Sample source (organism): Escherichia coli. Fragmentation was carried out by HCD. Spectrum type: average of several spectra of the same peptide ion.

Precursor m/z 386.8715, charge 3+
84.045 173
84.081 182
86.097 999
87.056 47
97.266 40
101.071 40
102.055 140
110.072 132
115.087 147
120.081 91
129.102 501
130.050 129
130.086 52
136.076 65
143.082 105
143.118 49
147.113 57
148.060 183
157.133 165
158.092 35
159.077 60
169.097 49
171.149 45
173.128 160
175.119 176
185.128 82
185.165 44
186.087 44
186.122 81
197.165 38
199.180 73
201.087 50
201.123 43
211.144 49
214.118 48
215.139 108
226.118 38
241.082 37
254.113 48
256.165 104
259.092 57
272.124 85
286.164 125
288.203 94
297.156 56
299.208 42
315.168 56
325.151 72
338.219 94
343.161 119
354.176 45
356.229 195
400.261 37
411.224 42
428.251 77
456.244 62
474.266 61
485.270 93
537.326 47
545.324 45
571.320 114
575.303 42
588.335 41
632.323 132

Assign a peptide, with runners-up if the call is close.
AAIEAAGGKIEE (very high)

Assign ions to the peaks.
148.060	y1 +E
575.303	y5
632.323	y6 +G
143.082	b2 +AA
256.165	b3 +I
456.244	b5 +EA
130.050	y1-H2O
259.092	y2-H2O
115.087	a2
428.251	a5
186.087	int(AGG)
254.113	int(EAA-H2O)
272.124	int(EAA)
299.208	int(GKI)
356.229	int(GGKI)
84.045	immonium E-H2O
84.081	immonium K-NH3
86.097	immonium L/I
102.055	immonium E

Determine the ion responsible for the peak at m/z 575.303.
m/z 575.303 is labelled y5, which refers to the last 5 residues (GKIEE), charge 1+.

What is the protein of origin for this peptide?
Large ribosomal subunit protein uL15 (rplO, P02413), residues 133 to 144.

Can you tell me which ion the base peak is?
It is immonium L/I at m/z 86.097: the immonium ion of leucine or isoleucine.

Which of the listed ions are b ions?
b2, b3 and b5.